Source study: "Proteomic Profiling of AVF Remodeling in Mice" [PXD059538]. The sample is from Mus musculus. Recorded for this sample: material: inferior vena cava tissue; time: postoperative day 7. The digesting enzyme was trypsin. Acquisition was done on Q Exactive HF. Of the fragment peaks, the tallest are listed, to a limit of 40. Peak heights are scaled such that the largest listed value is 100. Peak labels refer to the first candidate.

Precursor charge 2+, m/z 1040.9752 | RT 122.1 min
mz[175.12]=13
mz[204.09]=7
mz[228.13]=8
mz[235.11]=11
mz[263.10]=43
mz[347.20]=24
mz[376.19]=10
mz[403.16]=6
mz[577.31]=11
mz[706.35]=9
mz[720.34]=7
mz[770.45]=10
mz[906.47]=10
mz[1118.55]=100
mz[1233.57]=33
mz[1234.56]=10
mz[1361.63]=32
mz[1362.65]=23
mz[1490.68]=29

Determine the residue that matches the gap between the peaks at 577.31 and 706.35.
The residue mass of glutamate (E) is 129.04, which matches the gap of 129.04.

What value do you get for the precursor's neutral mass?
In daltons, 2079.936, from (m/z − 1.00728) × 2.

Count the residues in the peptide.
A total of 19 residues.

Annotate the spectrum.
y1 +R (175.12), y3 +AT (347.20), y5 +MV (577.31), y6 +E (706.35), y8 +SI (906.47), y10 +PD (1118.55), y11 +D (1233.57), y13 +GA (1361.63), y14 +E (1490.68), b2 +DF (263.10), b3 +L (376.19), a2 (235.11)

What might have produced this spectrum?
DFLSQEGADPDSIEMVATR
Est. probability: 99%

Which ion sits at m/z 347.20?
The peak at m/z 347.20 comes from y3, that is, the last 3 residues (ATR), charge 1+.

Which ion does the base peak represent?
The ion at m/z 1118.55 is y10, corresponding to the last 10 residues (PDSIEMVATR), charge 1+.